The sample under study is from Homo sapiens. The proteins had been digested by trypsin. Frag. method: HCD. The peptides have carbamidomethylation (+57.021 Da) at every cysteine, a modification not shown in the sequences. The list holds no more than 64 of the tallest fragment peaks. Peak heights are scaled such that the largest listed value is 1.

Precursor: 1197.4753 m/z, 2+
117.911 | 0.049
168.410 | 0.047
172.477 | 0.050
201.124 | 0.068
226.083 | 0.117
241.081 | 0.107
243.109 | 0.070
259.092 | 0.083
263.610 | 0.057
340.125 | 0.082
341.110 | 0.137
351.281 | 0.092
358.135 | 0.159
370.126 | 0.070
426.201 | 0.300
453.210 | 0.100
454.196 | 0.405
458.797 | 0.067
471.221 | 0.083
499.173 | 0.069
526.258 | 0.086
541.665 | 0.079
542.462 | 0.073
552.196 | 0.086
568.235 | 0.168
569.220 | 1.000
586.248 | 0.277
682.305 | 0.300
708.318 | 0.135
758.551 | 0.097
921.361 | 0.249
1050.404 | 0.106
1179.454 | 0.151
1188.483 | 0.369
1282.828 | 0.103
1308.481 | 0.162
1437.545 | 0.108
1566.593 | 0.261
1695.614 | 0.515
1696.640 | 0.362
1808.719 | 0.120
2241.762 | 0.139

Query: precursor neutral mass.
2392.936 Da, found by subtracting 1.00728 from the m/z and multiplying the difference by 2.

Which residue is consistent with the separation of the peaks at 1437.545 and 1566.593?
Difference 129.048, in line with glutamate (E) (residue mass 129.043).

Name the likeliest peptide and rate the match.
QNDLDIEEEEEEEEEEEEK, probability 99%

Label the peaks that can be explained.
226.083 b(2)-NH3, 241.081 internal EE-H2O, 243.109 b(2), 259.092 internal EE, 340.125 b(3)-H2O, 341.110 b(3)-NH3, 358.135 b(3), 453.210 b(4)-H2O, 454.196 b(4)-NH3, 471.221 b(4), 568.235 b(5)-H2O, 569.220 b(5)-NH3, 586.248 b(5), 682.305 b(6)-NH3, 921.361 y(7), 1050.404 y(8), 1179.454 y(9), 1188.483 p-H2O^2, 1308.481 y(10), 1437.545 y(11), 1566.593 y(12), 1695.614 y(13), 1808.719 y(14)

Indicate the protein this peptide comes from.
E1A-binding protein p400 (EP400, Q96L91), residues 420 to 438.

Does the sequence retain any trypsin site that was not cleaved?
Missed cleavages: none.

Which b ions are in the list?
b2, b3, b4 and b5.